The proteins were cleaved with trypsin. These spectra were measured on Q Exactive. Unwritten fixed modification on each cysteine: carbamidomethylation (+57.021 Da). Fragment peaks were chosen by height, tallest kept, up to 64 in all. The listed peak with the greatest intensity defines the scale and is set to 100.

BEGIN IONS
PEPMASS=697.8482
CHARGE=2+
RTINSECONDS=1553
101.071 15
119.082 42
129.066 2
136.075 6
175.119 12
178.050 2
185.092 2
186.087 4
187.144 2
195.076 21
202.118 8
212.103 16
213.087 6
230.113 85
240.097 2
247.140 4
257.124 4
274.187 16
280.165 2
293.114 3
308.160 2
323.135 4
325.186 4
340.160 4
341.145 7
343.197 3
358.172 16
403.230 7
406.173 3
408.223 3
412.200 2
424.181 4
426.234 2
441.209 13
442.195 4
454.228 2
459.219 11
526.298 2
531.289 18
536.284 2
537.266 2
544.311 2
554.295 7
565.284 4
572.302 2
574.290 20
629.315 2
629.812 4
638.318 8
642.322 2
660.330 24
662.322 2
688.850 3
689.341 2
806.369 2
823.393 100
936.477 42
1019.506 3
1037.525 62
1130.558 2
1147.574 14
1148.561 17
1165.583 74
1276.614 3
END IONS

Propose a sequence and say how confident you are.
TQQTIYEQEVR
Est. probability: 99%

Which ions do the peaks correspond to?
175.119,y1
274.187,y2
403.230,y3
531.289,y4
660.330,y5
823.393,y6
412.200,y6++
936.477,y7
1037.525,y8
1165.583,y9
230.113,b2
358.172,b3
459.219,b4
572.302,b5
642.322,y5-H2O
806.369,y6-NH3
1019.506,y8-H2O
1147.574,y9-H2O
1148.561,y9-NH3
574.290,y9-H2O++
1276.614,y10-NH3
638.318,y10-H2O++
212.103,b2-H2O
213.087,b2-NH3
340.160,b3-H2O
341.145,b3-NH3
441.209,b4-H2O
442.195,b4-NH3
554.295,b5-H2O
202.118,a2
544.311,a5
689.341,prec-NH3++
257.124,internal QQ
293.114,internal YE
325.186,internal QTI-H2O
343.197,internal QTI
101.071,imm Q
136.075,imm Y

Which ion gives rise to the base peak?
The peak at m/z 823.393 is the ion y6, which here means the last 6 residues (YEQEVR), charge 1+.

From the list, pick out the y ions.
y1, y2, y3, y4, y5, y6, y7, y8 and y9.

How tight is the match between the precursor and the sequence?
The m/z should be 697.8492 in theory, so the error is -1.4 ppm.